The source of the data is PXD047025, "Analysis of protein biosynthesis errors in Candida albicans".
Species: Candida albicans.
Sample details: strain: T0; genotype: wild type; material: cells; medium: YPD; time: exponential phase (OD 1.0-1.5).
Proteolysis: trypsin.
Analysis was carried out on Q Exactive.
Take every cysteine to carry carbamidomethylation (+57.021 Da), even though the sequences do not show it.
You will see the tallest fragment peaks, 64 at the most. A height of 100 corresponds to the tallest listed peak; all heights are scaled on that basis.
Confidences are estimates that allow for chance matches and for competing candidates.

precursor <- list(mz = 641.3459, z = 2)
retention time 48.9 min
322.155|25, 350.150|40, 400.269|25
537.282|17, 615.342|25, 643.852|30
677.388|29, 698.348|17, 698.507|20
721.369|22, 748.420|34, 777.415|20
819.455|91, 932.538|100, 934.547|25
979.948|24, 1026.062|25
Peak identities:
677.388 y7
748.420 y8
819.455 y9
932.538 y10
350.150 b2
322.155 a2
Sequence: YWLAAATTSGIK, fairly high, 90%
Modified residues: none
Calculated mass: 1280.6765 Da
Intensity explained: 56%
Backbone bonds with an ion: 4 of 11
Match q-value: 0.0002
Taxon: Candida albicans
Precursor neutral mass: 1280.677 Da